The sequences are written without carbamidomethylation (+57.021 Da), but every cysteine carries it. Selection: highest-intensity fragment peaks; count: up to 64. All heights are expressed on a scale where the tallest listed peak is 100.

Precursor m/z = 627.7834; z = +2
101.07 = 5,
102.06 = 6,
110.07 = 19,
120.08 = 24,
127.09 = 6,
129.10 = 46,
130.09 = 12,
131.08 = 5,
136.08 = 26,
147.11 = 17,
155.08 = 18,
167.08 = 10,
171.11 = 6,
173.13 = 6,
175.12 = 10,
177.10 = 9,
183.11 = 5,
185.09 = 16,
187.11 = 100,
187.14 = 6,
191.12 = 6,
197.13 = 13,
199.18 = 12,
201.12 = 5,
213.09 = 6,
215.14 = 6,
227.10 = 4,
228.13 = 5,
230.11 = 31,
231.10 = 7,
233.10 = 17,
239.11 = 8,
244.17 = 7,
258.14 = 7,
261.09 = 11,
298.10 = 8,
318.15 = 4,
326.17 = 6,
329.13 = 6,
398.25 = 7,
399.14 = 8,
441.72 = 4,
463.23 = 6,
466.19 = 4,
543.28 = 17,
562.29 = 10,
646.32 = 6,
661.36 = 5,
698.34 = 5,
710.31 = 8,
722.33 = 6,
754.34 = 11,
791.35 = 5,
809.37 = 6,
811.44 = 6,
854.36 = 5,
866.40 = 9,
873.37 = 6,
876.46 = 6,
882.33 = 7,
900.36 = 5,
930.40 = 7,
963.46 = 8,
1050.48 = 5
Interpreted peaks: y2 = 187.11; y3 = 258.14; b2 = 261.09; b7 = 900.36; b6-18 = 722.33; a1 = 102.06; a2 = 233.10; internal CPA = 329.13; internal THC = 399.14; internal HCPA = 466.19; imm. Q = 101.07; imm. H = 110.07
First choice: EMIQTHCPAPA (prob. 0.45)
Neutral mass: 1253.552 Da

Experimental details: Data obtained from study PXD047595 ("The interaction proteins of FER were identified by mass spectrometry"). The sample was sourced from Arabidopsis thaliana. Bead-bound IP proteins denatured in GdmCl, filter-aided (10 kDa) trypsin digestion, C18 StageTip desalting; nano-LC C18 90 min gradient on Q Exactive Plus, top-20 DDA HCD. The sample: genotype: FER-GFP transgenic; treatment: FER-GFP pull-down. Protease used: trypsin. Instrument = Q Exactive Plus; fragmentation = HCD.